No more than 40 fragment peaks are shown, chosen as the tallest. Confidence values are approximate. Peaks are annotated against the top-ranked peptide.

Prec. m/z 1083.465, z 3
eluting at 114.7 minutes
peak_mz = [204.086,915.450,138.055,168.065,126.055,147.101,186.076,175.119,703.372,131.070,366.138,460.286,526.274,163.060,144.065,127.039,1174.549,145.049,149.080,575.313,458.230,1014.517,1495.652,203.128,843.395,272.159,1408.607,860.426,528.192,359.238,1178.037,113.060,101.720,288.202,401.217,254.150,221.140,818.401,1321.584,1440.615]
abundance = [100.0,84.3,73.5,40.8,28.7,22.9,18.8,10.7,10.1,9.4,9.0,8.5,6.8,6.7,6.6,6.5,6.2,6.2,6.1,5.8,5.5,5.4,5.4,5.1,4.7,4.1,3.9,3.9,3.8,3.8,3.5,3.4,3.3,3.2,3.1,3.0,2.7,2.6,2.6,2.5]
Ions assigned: -
Best candidate: no peptide assigned
Observed mass: 3247.373 Da

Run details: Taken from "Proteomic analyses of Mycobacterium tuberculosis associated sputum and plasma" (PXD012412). Species in the dataset: Mycobacterium tuberculosis and Homo sapiens. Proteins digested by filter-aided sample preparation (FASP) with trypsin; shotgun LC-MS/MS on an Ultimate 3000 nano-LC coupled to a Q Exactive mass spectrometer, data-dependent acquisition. Recorded for this sample: material: blood plasma; extract: FASP tryptic digest. Digestion protease: trypsin. Acquired on Q Exactive with HCD.